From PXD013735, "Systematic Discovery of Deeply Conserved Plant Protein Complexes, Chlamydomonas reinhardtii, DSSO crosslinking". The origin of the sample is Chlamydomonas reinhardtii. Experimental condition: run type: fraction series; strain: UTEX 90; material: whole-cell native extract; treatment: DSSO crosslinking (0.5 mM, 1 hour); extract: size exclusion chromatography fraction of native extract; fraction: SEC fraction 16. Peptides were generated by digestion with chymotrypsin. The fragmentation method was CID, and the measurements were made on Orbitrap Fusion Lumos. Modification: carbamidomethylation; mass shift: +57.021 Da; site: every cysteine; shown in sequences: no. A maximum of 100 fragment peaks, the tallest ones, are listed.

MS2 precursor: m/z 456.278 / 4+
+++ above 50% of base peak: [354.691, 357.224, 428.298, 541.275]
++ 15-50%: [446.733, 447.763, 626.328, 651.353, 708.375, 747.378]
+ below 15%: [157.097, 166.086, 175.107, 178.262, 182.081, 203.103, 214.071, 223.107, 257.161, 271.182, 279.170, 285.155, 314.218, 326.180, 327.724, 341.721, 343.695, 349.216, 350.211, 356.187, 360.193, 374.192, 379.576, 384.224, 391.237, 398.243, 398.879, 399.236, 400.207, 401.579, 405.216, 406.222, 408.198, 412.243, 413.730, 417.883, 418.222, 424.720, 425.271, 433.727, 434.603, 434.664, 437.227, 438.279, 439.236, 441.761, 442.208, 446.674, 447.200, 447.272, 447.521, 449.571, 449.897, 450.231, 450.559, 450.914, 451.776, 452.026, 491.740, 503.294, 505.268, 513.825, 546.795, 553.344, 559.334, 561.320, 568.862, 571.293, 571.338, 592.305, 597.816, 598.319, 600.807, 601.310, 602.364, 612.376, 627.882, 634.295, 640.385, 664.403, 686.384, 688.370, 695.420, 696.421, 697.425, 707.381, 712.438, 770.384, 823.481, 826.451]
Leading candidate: no reliable match
Neutral mass: 1821.083 Da